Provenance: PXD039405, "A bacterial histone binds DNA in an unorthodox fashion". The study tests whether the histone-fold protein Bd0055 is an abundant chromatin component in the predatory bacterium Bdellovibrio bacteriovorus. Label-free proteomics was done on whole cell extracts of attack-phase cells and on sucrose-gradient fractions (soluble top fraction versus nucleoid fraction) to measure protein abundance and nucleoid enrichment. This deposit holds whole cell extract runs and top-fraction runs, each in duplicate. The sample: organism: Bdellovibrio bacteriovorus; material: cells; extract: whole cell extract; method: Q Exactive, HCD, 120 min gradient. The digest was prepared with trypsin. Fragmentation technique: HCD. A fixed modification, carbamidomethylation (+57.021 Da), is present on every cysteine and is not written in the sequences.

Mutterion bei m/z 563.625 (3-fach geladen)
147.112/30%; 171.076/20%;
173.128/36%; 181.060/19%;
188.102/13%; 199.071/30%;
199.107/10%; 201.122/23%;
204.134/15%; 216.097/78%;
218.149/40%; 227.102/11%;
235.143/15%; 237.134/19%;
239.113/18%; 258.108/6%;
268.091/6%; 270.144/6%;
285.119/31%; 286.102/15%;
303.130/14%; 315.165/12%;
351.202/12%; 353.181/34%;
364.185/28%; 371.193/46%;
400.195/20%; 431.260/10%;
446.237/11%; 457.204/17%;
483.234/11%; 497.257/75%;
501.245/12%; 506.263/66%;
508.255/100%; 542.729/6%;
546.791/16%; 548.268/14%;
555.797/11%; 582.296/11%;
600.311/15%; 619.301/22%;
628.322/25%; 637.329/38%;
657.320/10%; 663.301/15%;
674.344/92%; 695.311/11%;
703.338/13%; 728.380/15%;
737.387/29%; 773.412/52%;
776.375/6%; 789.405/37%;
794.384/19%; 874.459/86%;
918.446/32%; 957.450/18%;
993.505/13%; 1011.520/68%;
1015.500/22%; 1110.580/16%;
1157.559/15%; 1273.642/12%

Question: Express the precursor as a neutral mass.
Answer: 1687.853 Da, the result of (m/z minus 1.00728) times 3.

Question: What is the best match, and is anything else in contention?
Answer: TNSIYVHTVGGENVAK
Certainty: 0.99

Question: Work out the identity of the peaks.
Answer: {"147.112": "y(1)", "188.102": "a(2)", "199.071": "b(2)-NH3", "201.122": "y(2)-NH3", "216.097": "b(2)", "218.149": "y(2)", "237.134": "internal VH", "239.113": "internal HT", "285.119": "b(3)-H2O", "286.102": "b(3)-NH3", "303.130": "b(3)", "315.165": "internal NSI", "364.185": "internal SIY", "400.195": "internal YVH", "431.260": "y(4)", "497.257": "y(10)-H2O^2+", "501.245": "internal YVHT", "506.263": "y(10)^2+", "546.791": "y(11)-H2O^2+", "555.797": "y(11)^2+", "628.322": "y(12)-H2O^2+", "637.329": "y(12)^2+", "657.320": "y(7)-NH3", "674.344": "y(7)", "728.380": "y(14)-H2O^2+", "737.387": "y(14)^2+", "773.412": "y(8)", "874.459": "y(9)", "993.505": "y(10)-H2O", "1011.520": "y(10)", "1110.580": "y(11)", "1273.642": "y(12)"}